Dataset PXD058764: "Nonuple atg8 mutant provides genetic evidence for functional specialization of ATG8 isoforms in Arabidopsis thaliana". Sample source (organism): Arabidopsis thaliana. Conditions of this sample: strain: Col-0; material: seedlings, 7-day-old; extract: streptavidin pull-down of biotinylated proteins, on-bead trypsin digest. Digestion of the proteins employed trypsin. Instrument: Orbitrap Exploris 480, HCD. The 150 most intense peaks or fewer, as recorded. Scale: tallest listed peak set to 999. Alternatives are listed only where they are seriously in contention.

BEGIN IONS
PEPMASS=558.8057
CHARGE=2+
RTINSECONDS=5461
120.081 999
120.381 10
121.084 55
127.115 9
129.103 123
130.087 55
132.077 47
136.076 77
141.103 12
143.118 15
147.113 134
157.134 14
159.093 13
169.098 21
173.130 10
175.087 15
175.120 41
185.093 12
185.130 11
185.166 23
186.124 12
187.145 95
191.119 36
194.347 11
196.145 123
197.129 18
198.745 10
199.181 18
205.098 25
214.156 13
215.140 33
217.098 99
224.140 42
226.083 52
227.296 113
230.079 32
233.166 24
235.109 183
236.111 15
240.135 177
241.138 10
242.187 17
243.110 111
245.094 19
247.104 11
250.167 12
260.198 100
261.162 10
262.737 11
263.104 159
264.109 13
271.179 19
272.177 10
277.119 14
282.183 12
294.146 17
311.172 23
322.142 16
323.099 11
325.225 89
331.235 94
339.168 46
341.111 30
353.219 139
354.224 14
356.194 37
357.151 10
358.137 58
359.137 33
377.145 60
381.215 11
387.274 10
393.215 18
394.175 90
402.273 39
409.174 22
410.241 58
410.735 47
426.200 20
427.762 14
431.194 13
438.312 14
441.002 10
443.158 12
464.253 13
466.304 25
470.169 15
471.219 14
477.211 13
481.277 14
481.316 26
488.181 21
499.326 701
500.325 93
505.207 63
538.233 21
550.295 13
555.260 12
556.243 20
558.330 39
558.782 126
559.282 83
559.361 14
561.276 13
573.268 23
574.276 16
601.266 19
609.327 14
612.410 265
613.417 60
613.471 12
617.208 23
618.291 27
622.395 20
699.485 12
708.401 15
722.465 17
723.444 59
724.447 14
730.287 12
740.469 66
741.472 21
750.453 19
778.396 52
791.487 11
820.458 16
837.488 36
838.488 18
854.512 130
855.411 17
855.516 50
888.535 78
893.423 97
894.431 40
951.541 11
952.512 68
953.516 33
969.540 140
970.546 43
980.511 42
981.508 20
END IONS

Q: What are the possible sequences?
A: {"FDNQLPAALK": "almost certain, 99%"}

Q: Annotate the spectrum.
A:
m/z 120.081: Imm-F
m/z 121.084: Imm-F 13C
m/z 129.103: y1-H2O+
m/z 130.087: y1-NH3+
m/z 141.103: int PA-CO
m/z 147.113: y1+
m/z 157.134: int AL-CO
m/z 169.098: int PA
m/z 185.130: int AL
m/z 230.079: int DN
m/z 235.109: a2+
m/z 236.111: a2+ 13C
m/z 240.135: int PAA
m/z 241.138: int PAA 13C
m/z 242.187: y2-H2O+
m/z 243.110: int NQ
m/z 245.094: b2-H2O+
m/z 250.167: y5++
m/z 260.198: y2+
m/z 263.104: b2+
m/z 264.109: b2+ 13C
m/z 282.183: int LPA
m/z 331.235: y3+
m/z 353.219: int LPAA
m/z 354.224: int LPAA 13C
m/z 356.194: int NQL
m/z 358.137: int DNQ
m/z 377.145: b3+
m/z 402.273: y4+
m/z 410.241: int QLPA
m/z 427.762: y8++
m/z 471.219: int DNQL
m/z 477.211: a4+
m/z 488.181: b4-NH3+
m/z 499.326: y5+
m/z 500.325: y5+ 13C
m/z 505.207: b4+
m/z 550.295: p-NH3++
m/z 601.266: b5-NH3+
m/z 612.410: y6+
m/z 613.417: y6+ 13C
m/z 618.291: b5+
m/z 723.444: y7-NH3+
m/z 724.447: y7-NH3+ 13C
m/z 740.469: y7+
m/z 741.472: y7+ 13C
m/z 837.488: y8-NH3+
m/z 838.488: y8-NH3+ 13C
m/z 854.512: y8+
m/z 855.516: y8+ 13C
m/z 952.512: y9-NH3+
m/z 953.516: y9-NH3+ 13C
m/z 969.540: y9+
m/z 970.546: y9+ 13C

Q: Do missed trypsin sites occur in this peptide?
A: Zero.

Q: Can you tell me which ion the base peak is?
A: You are looking at Imm-F at m/z 120.081, which corresponds to the immonium ion of phenylalanine.